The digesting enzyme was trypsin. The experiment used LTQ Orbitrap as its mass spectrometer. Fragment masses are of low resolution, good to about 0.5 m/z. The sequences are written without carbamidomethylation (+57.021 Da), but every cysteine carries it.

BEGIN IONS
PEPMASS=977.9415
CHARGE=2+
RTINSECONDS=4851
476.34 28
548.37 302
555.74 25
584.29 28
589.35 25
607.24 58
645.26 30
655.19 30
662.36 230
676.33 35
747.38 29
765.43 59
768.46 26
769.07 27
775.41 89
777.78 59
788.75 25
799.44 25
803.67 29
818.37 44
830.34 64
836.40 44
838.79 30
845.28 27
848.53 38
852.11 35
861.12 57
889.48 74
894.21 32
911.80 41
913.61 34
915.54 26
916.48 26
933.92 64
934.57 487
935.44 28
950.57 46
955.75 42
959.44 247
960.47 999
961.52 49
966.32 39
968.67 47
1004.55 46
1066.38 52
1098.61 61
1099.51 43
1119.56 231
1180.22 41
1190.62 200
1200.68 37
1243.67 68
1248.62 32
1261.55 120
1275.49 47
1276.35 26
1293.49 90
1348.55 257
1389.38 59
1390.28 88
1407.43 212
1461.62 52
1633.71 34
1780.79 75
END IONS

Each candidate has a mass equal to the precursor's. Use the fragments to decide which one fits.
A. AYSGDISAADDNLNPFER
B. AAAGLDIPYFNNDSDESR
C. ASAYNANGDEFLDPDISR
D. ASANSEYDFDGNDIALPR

A, which is AYSGDISAADDNLNPFER. The matched b and y ions number 21 for A, 1 for B, 1 for C and 2 for D.

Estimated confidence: 0.99
Fragment annotation:
y4 548.37
b6-H2O 589.35
b6 607.24
y5-NH3 645.26
y5 662.36
b7-H2O 676.33
b8-H2O 747.38
b8 765.43
y6 775.41
b9-H2O 818.37
b9 836.40
y16++ 861.12
y7 889.48
y8 1004.55
b11 1066.38
y9 1119.56
y10 1190.62
y11-H2O 1243.67
y11 1261.55
b13-H2O 1275.49
b13-H2O isotope 1276.35
b13 1293.49
y12 1348.55
b14 1407.43
y13 1461.62
b17 1780.79